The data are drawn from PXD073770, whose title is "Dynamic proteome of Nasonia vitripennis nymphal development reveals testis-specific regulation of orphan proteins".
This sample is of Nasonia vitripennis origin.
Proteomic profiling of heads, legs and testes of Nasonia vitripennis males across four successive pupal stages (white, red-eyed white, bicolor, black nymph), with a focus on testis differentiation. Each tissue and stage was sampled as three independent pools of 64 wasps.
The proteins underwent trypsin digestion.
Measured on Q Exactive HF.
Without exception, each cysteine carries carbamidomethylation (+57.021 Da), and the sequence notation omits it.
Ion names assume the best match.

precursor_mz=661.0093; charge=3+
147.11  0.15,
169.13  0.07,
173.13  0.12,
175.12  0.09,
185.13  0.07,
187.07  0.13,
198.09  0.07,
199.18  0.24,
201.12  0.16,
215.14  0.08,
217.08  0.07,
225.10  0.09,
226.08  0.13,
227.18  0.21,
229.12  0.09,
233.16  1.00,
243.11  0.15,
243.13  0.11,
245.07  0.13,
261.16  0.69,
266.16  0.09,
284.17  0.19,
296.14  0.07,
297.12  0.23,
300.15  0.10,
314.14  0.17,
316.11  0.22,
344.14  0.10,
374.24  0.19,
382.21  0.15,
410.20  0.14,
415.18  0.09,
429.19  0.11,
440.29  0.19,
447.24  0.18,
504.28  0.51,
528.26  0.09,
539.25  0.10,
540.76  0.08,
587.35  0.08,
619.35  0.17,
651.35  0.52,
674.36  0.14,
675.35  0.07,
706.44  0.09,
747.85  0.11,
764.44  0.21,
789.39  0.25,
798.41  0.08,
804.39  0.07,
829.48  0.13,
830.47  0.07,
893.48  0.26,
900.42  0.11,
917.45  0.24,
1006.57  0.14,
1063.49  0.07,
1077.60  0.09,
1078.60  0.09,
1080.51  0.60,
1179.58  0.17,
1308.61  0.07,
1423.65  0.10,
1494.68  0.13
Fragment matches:
m/z 147.11: y1
m/z 185.13: int LA
m/z 187.07: int AD
m/z 199.18: int LL-CO
m/z 201.12: int EV-CO
m/z 227.18: int LL
m/z 229.12: int EV
m/z 233.16: a2
m/z 261.16: b2
m/z 266.16: y2-H2O
m/z 284.17: y2
m/z 300.15: int LAD
m/z 316.11: int ADE
m/z 344.14: int DEV
m/z 374.24: b3
m/z 415.18: int ADEV
m/z 447.24: y3
m/z 540.76: y8++
m/z 674.36: y5
m/z 747.85: y12++
m/z 789.39: y6
m/z 804.39: y13++
m/z 900.42: y7-NH3
m/z 917.45: y7
m/z 1063.49: y8-NH3
m/z 1080.51: y8
m/z 1179.58: y9
m/z 1308.61: y10
m/z 1423.65: y11
m/z 1494.68: y12
Peptide: LFLLADEVYQDNIYHK
Confidence: 0.99
Molecular formula: C93H137N21O27
Monoisotopic mass: 1979.9993 Da
Matched intensity: 56%
Bonds covered: 13 of 15
Protein's organism: Nasonia vitripennis
Order not fixed by the main ion series: L1-F2, N12-I13